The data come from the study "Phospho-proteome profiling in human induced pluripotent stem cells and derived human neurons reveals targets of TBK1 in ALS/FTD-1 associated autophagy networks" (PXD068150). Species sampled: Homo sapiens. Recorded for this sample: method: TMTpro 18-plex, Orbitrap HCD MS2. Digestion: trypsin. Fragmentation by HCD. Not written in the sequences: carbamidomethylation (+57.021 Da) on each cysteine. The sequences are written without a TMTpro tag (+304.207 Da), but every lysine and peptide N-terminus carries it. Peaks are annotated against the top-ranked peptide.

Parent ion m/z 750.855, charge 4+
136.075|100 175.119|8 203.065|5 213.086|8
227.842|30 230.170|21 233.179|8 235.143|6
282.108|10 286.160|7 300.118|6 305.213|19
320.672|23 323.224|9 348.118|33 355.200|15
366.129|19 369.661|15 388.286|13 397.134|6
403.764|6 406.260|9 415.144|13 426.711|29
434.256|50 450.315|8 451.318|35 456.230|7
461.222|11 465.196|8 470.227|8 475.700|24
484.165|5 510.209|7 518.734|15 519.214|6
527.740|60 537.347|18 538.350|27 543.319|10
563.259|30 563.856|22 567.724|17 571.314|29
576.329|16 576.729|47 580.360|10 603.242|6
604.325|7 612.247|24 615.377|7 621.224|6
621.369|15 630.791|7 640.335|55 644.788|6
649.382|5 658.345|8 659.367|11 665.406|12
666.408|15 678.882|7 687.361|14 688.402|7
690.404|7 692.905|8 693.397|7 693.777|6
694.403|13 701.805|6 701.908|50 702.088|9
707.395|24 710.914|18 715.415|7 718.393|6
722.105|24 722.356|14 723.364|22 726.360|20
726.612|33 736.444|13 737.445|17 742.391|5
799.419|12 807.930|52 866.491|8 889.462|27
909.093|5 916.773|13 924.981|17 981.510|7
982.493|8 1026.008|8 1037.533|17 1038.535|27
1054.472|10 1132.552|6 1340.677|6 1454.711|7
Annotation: 451.318 y1, 580.360 y2, 694.403 y3, 563.856 y4++, 621.369 y5++, 678.882 y6++, 707.395 y7++, 807.930 y9++, 889.462 y10++, 924.981 y11++, 982.493 y12++, 1026.008 y13++, 434.256 b1, 571.314 b2, 286.160 b2++, 369.661 b3++, 475.700 b5++, 519.214 b6++, 576.729 b7++, 612.247 b8++, 693.777 b9++, 742.391 y8-NH3++, 799.419 y9-NH3++, 640.335 b3-H3PO4, 320.672 b3-H3PO4++, 426.711 b5-H3PO4++, 470.227 b6-H3PO4++, 510.209 b6-H2O++, 1054.472 b7-H3PO4, 527.740 b7-H3PO4++, 567.724 b7-H2O++, 563.259 b8-H3PO4++, 603.242 b8-H2O++, 644.788 b9-H3PO4++, 701.805 b10-H3PO4++, 406.260 a1, 543.319 a2, 726.360 precursor-H3PO4++++, 203.065 internal-DS, 213.086 internal-PD, 282.108 internal-PDS-H2O, 300.118 internal-PDS, 415.144 internal-PDSD, 136.075 imm. Y, 305.213 tag ion, 726.612 precursor-H3PO4++++ 13C
Hits: {"EHS[Phospho]PDSDAYNSGDDKNEK": "99%"}
Formula: C104[13C]21H194N27[15N]6O49P
Matched intensity: 58%
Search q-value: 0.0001
Species: Homo sapiens